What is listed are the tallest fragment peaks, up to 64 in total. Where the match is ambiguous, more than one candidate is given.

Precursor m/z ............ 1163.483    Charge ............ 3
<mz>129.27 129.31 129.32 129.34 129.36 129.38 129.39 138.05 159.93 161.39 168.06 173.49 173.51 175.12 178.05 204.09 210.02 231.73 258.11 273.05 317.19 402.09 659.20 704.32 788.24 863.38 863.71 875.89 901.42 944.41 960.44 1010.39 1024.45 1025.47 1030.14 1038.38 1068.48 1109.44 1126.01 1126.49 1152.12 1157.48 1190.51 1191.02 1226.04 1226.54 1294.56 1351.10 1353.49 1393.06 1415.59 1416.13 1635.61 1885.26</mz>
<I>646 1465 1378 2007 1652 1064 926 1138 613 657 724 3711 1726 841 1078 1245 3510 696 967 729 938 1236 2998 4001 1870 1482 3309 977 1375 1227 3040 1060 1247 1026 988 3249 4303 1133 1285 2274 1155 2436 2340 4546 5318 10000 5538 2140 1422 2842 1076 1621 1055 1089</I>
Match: C(+39.99)EEQEELHAEDSEGLTTQWREEDEEEAAR
Match probability: 40%
Other possibilities: something else (prob. 60%)
Assignments: 175.12 [y1], 317.19 [y3], 704.32 [y6], 960.44 [y16 2+], 1068.48 [y18 2+], 1126.01 [y19 2+], 1190.51 [y20 2+], 1226.04 [y21 2+], 1294.56 [y22 2+], 1351.10 [y23 2+], 273.05 [b2], 402.09 [b3], 659.20 [b5], 788.24 [b6], 1038.38 [b8], 1109.44 [b9], 1353.49 [b11], 1393.06 [b23 2+], 1010.39 [a8], 1157.48 [precursor-H2O 3+], 258.11 [internal EQ], 1191.02 [y20 2+ M+1], 1226.54 [y21 2+ M+1]

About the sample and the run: Origin (species): Mus musculus. The study asks why tumor-associated macrophages cross-present antigens poorly, linking this to hyperactive lysosomal cysteine protease activity, and tests a lysosome-targeted DNA nanodevice (E64-DNA) that inhibits these proteases in mouse tumor models. Proteomics compared whole-cell lysates of M1 and M2 bone marrow-derived macrophages and sorted M1-like and M2-like tumor-associated macrophages. The protease here was trypsin. Spectra from Orbitrap Fusion Lumos, fragmentation method HCD.